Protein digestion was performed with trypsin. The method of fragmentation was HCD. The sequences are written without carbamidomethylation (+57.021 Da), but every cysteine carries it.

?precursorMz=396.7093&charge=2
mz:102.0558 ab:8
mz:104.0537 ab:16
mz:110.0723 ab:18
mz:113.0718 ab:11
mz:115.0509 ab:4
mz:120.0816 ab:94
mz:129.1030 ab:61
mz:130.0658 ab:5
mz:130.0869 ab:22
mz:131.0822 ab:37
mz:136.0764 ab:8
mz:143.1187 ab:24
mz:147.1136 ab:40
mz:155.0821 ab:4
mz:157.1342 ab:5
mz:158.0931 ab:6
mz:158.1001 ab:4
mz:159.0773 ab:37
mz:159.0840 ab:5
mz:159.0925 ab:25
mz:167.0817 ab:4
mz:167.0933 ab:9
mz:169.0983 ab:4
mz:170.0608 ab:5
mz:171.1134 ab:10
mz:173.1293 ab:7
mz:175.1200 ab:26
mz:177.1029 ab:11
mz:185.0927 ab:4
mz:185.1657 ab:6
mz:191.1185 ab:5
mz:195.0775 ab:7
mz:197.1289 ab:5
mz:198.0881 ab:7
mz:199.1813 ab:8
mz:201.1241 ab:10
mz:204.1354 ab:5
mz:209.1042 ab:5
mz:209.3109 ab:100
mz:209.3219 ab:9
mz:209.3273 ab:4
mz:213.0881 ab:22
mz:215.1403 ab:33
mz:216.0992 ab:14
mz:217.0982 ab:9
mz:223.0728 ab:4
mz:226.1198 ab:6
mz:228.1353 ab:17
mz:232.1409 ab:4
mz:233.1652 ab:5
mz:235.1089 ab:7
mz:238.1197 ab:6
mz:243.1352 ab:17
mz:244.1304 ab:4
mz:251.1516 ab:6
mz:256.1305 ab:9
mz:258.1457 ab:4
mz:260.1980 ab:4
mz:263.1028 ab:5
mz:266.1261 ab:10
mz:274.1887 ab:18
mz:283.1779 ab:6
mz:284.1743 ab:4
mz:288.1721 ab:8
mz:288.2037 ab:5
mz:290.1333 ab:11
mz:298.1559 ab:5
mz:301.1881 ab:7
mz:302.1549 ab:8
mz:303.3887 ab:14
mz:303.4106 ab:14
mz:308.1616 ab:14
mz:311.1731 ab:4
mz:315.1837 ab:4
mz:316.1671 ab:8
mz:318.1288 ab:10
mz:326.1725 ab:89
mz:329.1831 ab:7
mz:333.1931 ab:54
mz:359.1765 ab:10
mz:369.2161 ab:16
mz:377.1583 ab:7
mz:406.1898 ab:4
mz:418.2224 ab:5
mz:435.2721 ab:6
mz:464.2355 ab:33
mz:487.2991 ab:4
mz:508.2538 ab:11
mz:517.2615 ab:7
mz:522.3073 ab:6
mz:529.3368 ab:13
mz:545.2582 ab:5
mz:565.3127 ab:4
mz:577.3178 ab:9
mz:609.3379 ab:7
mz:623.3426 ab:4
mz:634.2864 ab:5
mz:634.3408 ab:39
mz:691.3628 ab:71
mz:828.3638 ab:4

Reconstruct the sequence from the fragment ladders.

Given a precursor m/z of 396.7093 and a charge of 2+, the neutral mass equals 791.404 Da.

y series, C-terminal residue first, counted from water plus a proton (19.018):
y1 147.1136: +128.0958 = K
y2 333.1931: +186.0795 = W
y3 464.2355: +131.0424 = M
y4 577.3178: +113.0823 = L/I
y5 634.3408: +57.0230 = G
y6 691.3628: +57.0220 = G
Final y -> MH+: 101.05 = T

b series, read from the N-terminus, starting from a proton (1.007):
b2 159.0773: +158.0700 = possibly A + S, or G + T (order not shown)
b3 216.0992: +57.0219 = G
b4 329.1831: +113.0839 = L/I
What remains between the final b ion and the whole peptide (MH+, less water)? 445.22 = residues left unassigned

With a calculated mass of 791.400 Da, TGGIMWK is the matched peptide. The ladders do not distinguish L from I.

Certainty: almost certain, 99%
Fragment matches: [(104.0537, "imm M"), (129.1030, "y1-H2O"), (130.0869, "y1-NH3"), (131.0822, "a2"), (147.1136, "y1"), (159.0773, "b2"), (159.0925, "imm W"), (198.0881, "b3-H2O"), (216.0992, "b3"), (228.1353, "int. GGI"), (301.1881, "a4"), (302.1549, "int. GIM"), (311.1731, "b4-H2O"), (315.1837, "y2-H2O"), (316.1671, "y2-NH3"), (329.1831, "b4"), (333.1931, "y2"), (359.1765, "int. GGIM"), (464.2355, "y3"), (577.3178, "y4"), (634.3408, "y5"), (691.3628, "y6")]